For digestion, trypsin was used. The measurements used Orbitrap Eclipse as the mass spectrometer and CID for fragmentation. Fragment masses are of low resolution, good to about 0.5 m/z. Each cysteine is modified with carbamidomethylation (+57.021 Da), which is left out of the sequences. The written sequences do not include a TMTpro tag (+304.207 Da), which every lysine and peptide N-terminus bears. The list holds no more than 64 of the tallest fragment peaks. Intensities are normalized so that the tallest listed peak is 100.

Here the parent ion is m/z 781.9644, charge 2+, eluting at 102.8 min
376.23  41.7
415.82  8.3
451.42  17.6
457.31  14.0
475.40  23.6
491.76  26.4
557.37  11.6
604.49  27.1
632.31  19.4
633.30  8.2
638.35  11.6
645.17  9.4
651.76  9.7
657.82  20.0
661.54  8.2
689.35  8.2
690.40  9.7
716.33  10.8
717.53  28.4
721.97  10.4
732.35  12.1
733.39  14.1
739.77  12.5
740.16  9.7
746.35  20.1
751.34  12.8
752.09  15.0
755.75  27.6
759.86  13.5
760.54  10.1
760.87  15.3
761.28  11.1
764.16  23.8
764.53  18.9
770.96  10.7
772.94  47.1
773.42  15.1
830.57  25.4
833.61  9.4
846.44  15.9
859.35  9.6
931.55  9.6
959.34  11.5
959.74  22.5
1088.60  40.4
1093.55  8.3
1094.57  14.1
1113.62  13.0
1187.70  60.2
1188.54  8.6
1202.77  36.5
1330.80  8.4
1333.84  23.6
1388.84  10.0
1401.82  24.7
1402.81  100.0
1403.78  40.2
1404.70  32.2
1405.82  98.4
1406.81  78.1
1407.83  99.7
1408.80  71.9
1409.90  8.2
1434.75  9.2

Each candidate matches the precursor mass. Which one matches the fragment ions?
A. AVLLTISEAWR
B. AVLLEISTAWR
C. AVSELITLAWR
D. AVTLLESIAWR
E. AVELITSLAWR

Selected: E, AVELITSLAWR.

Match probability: 99%
Ion assignments:
- b_1, 376.23
- b_2-18, 457.31
- b_2, 475.40
- b_3, 604.49
- y_5, 632.31
- y_5+i, 633.30
- b_4, 717.53
- y_6, 733.39
- prec-18(2+), 772.94
- b_5, 830.57
- y_7, 846.44
- b_6, 931.55
- y_8, 959.74
- y_9, 1088.60
- b_8-18, 1113.62
- y_10, 1187.70
- y_10+i, 1188.54
- b_9, 1202.77
- b_10, 1388.84